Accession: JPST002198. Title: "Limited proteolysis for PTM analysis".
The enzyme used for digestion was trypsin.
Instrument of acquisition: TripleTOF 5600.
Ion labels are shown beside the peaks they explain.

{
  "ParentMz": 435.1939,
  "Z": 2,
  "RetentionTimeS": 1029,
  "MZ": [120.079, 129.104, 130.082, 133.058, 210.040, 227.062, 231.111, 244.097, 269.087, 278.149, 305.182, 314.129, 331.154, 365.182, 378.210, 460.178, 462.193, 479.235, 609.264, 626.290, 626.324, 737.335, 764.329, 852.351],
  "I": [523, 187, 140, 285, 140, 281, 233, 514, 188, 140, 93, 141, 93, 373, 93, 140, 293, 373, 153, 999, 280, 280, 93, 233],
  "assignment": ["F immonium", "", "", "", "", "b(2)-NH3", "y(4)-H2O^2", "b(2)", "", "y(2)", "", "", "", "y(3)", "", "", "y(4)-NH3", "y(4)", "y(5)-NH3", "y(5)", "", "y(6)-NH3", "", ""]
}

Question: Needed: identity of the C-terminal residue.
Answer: Lysine, K.

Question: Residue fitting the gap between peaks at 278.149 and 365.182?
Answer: Delta = 87.033; match: serine (S) (residue mass 87.032).

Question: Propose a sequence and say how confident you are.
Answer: DQFNSMK
Probability correct: 95%

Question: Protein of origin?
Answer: Cytochrome bd-I ubiquinol oxidase subunit 1 (cydA, P0ABJ9, Escherichia coli), residues 342 to 348.

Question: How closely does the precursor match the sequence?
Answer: m/z (calc) = 435.1947; error = -1.9 ppm.

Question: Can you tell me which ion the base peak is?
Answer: m/z 626.290: y(5), the last 5 residues (FNSMK), charge 1+.